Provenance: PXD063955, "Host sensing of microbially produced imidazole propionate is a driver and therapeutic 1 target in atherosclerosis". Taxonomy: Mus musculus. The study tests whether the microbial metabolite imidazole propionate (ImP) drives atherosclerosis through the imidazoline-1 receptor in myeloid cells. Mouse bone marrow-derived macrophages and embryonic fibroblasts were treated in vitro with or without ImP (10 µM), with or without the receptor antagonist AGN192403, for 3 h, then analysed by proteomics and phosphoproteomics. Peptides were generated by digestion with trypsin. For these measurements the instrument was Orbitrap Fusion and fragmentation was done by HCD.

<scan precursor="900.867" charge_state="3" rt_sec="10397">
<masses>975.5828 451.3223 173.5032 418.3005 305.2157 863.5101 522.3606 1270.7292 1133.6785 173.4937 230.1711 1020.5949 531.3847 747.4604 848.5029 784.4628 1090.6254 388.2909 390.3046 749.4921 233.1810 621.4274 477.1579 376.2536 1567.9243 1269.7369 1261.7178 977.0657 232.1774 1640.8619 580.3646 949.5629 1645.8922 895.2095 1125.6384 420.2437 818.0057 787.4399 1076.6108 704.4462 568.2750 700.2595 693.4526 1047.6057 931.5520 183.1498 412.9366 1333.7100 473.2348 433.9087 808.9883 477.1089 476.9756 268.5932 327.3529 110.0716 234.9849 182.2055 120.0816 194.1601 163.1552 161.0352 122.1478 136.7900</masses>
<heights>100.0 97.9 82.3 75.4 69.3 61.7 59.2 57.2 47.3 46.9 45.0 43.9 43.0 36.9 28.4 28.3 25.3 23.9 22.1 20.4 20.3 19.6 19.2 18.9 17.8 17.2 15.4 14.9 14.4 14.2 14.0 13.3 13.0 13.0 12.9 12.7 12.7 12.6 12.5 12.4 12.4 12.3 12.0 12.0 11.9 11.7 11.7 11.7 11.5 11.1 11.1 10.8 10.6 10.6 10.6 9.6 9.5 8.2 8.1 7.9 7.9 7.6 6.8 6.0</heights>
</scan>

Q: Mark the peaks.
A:
- 451.3223: y1
- 522.3606: y2
- 621.4274: y3
- 749.4921: y4
- 975.5828: y6
- 704.4462: y7(2+)
- 1567.9243: y8
- 784.4628: y8(2+)
- 418.3005: b1
- 531.3847: b2
- 747.4604: b4
- 848.5029: b5
- 949.5629: b6
- 1020.5949: b7
- 1133.6785: b8
- 863.5101: b10(2+)
- 1125.6384: b15(2+)
- 1076.6108: y14-18(2+)
- 931.5520: b6-18
- 390.3046: a1
- 305.2157: cleaved tag

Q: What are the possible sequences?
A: [TMTpro]-LISETTAIC[Carbamidomethyl]K[TMTpro]PEQVAK[TMTpro]
Assignment confidence: 99%
Runners-up: none

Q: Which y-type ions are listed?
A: y1, y2, y3, y4, y6, y7 and y8.

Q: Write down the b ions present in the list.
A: b1, b2, b4, b5, b6, b7, b8, b10 and b15.